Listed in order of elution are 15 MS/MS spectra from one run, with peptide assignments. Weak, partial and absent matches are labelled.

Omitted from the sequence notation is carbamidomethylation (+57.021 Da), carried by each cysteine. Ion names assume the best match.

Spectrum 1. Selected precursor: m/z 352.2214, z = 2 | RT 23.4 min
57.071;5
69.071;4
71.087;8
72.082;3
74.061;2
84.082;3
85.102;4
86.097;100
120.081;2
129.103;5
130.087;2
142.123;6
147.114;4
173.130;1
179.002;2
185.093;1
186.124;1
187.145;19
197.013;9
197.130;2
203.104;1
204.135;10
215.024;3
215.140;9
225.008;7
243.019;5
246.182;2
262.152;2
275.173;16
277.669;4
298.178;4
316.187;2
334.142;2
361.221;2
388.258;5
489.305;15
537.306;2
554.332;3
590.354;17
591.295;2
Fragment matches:
- 147.114: y1
- 204.135: y2
- 275.173: y3
- 388.258: y4
- 489.305: y5
- 590.354: y6
- 215.140: b2
- 316.187: b3
- 129.103: y1-H2O
- 130.087: y1-NH3
- 186.124: y2-H2O
- 197.130: b2-H2O
- 298.178: b3-H2O
- 187.145: a2
- 185.093: int TT-H2O
- 203.104: int TT
- 74.061: imm. T
- 84.082: imm. K-NH3
- 86.097: imm. L/I
Interpretation: ITTLAGK
Conf.: 95%
Molecular formula: C31H58N8O10; Theoretical neutral mass: 702.4276 Da

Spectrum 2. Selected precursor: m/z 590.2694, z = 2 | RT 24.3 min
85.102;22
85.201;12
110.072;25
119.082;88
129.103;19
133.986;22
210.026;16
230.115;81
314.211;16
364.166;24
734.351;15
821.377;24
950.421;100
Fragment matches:
- 364.166: y3
- 734.351: y6
- 821.377: y7
- 950.421: y8
- 230.115: b2
- 129.103: y1-H2O
Interpretation: TQESLEQGCK
Conf.: 90%
Molecular formula: C46H78N14O20S; Theoretical neutral mass: 1178.5238 Da

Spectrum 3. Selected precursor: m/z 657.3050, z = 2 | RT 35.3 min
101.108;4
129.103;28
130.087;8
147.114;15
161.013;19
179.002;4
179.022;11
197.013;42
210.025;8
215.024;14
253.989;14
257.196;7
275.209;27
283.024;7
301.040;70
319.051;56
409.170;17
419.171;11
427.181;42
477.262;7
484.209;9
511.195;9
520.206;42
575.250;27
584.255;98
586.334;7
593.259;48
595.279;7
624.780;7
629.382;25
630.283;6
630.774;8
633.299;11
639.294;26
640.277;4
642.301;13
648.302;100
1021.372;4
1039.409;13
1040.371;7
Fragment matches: -
Interpretation: unknown

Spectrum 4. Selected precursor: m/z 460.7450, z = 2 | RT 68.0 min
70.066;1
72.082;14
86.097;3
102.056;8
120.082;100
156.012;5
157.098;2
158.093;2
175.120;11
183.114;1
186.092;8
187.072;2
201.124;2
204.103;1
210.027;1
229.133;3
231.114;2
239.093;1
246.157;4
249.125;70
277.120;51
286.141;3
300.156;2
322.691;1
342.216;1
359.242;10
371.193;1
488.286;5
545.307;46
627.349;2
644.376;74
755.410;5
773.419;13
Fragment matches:
- 175.120: y1
- 246.157: y2
- 359.242: y3
- 488.286: y4
- 545.307: y5
- 773.419: y7
- 158.093: y1-NH3
- 229.133: y2-NH3
- 342.216: y3-NH3
- 755.410: y7-H2O
- 187.072: int GE
- 286.141: int DLG
- 300.156: int LGE
- 371.193: int GELA
- 86.097: imm. L/I
- 102.056: imm. E
- 120.082: imm. F
Interpretation: FDLGELAR
Conf.: 98%
Molecular formula: C41H65N11O13; Theoretical neutral mass: 919.4763 Da

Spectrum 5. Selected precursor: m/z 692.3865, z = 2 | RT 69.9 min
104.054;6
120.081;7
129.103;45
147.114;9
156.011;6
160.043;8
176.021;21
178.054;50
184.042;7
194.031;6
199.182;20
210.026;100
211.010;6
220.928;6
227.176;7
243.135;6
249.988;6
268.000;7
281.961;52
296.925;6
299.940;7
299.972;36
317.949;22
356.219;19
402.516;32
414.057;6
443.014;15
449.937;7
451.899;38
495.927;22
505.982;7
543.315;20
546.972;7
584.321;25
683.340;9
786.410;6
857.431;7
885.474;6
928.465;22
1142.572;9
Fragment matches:
- 147.114: y1
- 584.321: y5
- 786.410: y7
- 885.474: y8
- 1142.572: y11
- 129.103: y1-H2O
Interpretation: LKDAAVTTPPGWK
Conf.: 75%

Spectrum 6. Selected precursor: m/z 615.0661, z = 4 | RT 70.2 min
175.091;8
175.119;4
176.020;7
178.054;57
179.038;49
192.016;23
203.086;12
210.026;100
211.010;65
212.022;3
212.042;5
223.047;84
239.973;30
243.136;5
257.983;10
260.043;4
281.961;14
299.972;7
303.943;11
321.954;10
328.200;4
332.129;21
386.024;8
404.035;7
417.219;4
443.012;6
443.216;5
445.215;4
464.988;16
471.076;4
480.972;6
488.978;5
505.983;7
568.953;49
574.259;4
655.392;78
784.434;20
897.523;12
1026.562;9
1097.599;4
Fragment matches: -
Interpretation: unknown

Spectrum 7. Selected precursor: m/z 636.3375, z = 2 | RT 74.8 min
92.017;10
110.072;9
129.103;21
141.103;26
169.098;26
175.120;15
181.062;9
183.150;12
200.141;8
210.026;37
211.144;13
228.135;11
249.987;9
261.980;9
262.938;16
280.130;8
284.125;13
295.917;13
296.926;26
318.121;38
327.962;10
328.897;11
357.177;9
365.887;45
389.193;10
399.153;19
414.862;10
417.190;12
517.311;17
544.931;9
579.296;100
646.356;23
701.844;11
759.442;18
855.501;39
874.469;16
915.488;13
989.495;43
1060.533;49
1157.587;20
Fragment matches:
- 175.120: y1
- 517.311: y4
- 646.356: y5
- 759.442: y6
- 874.469: y7
- 989.495: y8
- 1060.533: y9
- 1157.587: y10
- 579.296: y10++
- 211.144: b2
- 183.150: a2
- 141.103: int PA-CO
- 169.098: int PA
- 284.125: int PAD
- 399.153: int PADD
Interpretation: IPADDLETLQR isolated at M+1
Conf.: 90%
Molecular formula: C54H91N15O20; Theoretical neutral mass: 1269.6565 Da

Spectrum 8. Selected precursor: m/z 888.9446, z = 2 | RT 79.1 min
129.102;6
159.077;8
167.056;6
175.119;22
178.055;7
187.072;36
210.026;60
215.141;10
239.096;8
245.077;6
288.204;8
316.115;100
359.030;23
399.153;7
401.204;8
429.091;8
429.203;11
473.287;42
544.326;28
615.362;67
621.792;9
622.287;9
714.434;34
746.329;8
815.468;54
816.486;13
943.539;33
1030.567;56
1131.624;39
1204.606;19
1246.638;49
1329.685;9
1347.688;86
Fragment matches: -
Interpretation: no confident match
Some peaks fit a peptide that may have been co-isolated: ADEITDTSQTVAAGQLR (2+, m/z 888.44): y1 175.119, b2 187.072, y2 288.204, b3 316.115, y6 615.362, y8 815.468, y10 1030.567, y12 1246.638, y13 1347.688

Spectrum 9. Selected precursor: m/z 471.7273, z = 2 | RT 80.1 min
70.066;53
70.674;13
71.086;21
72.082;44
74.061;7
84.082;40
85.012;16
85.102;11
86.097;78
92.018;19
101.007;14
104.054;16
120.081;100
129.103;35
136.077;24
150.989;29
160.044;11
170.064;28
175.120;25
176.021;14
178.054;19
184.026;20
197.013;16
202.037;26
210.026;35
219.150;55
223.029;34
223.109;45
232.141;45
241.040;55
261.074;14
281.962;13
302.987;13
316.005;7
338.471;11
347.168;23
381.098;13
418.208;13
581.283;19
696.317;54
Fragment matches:
- 175.120: y1
- 232.141: y2
- 581.283: y4
- 696.317: y5
- 219.150: a2
- 72.082: imm. V
- 120.081: imm. F
- 136.077: imm. Y
Interpretation: FVDWYGR
Conf.: 65%

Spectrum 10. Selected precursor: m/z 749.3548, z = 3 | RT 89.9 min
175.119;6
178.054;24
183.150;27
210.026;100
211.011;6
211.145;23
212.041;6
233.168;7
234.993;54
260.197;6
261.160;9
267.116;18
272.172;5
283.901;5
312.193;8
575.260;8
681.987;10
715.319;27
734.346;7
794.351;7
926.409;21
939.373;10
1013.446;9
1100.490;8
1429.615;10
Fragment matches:
- 260.197: y2
- 1013.446: y8
- 1100.490: y9
- 1429.615: y12
- 715.319: y12++
- 794.351: y14++
- 926.409: y16++
- 312.193: int PLT
Interpretation: ALPLTYGTPTMSPHCDDELK
Conf.: 90%
Molecular formula: C97H152N24O33S2; Theoretical neutral mass: 2245.0395 Da

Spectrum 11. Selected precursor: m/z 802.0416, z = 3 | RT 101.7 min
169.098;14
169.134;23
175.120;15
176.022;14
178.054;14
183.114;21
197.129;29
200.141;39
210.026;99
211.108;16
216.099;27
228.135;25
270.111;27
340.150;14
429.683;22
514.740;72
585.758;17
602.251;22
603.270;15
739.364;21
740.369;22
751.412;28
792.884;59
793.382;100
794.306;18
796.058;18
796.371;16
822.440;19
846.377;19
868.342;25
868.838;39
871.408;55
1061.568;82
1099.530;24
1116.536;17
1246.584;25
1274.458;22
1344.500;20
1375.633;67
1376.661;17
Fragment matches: -
Interpretation: no peptide assigned

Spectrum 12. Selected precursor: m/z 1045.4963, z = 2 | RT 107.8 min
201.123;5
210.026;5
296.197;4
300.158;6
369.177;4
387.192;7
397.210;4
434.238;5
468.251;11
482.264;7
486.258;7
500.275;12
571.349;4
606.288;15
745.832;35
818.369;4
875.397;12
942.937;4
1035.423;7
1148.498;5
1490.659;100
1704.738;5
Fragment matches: -
Interpretation: unidentified

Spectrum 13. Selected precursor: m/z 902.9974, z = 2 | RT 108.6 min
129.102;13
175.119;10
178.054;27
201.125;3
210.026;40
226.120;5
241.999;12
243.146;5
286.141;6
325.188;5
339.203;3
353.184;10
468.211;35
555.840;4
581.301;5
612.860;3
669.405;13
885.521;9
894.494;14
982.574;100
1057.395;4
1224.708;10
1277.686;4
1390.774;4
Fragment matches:
- 175.119: y1
- 885.521: y8
- 982.574: y9
- 555.840: y10++
- 1224.708: y11
- 612.860: y11++
- 669.405: y12++
- 353.184: b4
- 468.211: b5
- 581.301: b6
- 325.188: a4
- 894.494: parent-NH3++
- 243.146: int NK
- 286.141: int GID
Interpretation: [Gln->pyro-Glu]-QAGIDLNKPGLEIINAR
Conf.: 90%
Molecular formula: C79H133N23O25; Theoretical neutral mass: 1803.9843 Da

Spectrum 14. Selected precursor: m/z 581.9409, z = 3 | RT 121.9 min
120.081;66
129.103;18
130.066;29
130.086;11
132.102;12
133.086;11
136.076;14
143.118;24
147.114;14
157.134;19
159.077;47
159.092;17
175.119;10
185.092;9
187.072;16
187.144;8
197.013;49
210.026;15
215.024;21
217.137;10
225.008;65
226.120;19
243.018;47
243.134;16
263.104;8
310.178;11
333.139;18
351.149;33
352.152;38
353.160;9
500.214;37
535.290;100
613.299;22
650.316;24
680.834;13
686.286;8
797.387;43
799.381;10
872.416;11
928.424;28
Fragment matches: -
Interpretation: unassigned

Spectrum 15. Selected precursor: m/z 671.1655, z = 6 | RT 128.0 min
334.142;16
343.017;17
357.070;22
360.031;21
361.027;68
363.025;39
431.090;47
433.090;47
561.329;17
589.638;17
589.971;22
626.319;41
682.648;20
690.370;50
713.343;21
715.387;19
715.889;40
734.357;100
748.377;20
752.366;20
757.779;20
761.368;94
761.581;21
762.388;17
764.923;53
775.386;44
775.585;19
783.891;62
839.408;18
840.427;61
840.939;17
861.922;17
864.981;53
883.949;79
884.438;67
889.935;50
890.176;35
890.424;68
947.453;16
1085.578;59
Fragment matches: -
Interpretation: none found

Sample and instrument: Digested with trypsin. For these measurements the instrument was Q Exactive.